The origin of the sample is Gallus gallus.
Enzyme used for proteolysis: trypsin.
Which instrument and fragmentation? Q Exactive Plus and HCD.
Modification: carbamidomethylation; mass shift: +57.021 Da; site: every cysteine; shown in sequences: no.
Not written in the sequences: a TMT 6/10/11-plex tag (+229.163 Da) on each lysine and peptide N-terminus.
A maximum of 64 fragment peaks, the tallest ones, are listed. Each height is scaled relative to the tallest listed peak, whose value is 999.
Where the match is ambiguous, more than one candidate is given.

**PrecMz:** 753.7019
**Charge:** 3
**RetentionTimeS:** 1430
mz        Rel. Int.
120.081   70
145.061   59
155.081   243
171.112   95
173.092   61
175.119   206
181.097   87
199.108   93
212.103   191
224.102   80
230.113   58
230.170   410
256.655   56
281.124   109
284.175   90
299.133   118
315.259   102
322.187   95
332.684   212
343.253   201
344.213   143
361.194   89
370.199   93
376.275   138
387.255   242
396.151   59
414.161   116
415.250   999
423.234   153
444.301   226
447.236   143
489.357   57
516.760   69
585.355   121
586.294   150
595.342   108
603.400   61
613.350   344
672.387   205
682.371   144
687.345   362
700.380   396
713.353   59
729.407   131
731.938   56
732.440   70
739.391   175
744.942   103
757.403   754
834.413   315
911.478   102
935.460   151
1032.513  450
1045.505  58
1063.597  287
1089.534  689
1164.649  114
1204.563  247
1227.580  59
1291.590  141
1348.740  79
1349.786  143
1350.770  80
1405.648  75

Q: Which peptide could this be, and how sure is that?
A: GGAPTSGPGGSN[Deamidated]GPTFTYTFR
ID confidence: very strong, 99%

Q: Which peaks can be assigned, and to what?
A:
Imm-F	120.08
int SG	145.06
int GP	155.08
int PT-CO	171.11
y1	175.12
int PT-H2O	181.10
int PT	199.11
int GPG	212.10
tag ion	230.17
int SGPG	299.13
y2	322.19
b2	344.21
a3	387.26
int PGGSN[Deamidated]	414.16
b3	415.25
y3	423.23
y8(2+)	516.76
a5	585.36
y4	586.29
b5-H2O	595.34
b5	613.35
a6	672.39
b6-H2O	682.37
y5	687.35
b6	700.38
a7	729.41
b7-H2O	739.39
b7	757.40
y6	834.41
b9	911.48
y7	935.46
y8	1032.51
y9	1089.53
y10	1204.56
b13	1227.58
y11	1291.59
y13	1405.65